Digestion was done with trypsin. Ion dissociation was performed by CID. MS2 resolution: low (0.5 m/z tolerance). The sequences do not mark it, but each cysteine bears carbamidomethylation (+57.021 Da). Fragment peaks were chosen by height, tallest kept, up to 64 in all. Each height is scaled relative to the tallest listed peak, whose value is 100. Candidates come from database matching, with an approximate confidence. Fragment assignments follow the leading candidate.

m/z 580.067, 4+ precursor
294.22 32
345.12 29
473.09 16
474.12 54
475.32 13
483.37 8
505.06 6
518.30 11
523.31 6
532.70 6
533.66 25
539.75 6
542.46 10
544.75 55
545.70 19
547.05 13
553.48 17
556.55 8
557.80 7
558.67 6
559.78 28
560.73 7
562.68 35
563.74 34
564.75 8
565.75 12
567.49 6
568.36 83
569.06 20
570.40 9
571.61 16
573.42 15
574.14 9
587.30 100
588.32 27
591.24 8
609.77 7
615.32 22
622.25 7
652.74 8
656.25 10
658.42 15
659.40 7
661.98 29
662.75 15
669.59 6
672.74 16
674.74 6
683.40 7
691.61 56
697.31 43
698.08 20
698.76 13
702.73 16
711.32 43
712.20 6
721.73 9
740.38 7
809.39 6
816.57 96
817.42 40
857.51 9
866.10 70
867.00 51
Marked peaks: 345.12 -> y3 +GIR, 474.12 -> y4 +E, 587.30 -> y5 +L, 294.22 -> y5²⁺, 857.51 -> y8 +NGV, 697.31 -> y18³⁺, 816.57 -> b14²⁺, 544.75 -> b14³⁺, 866.10 -> b15²⁺ +V, 475.32 -> y4+i, 588.32 -> y5+i
Best candidate: LDPHLVLDQLRCNGVLEGIR (strong)
Mods: only the fixed ones
Calculated mass: 2316.2372 Da
Matched intensity: 38%
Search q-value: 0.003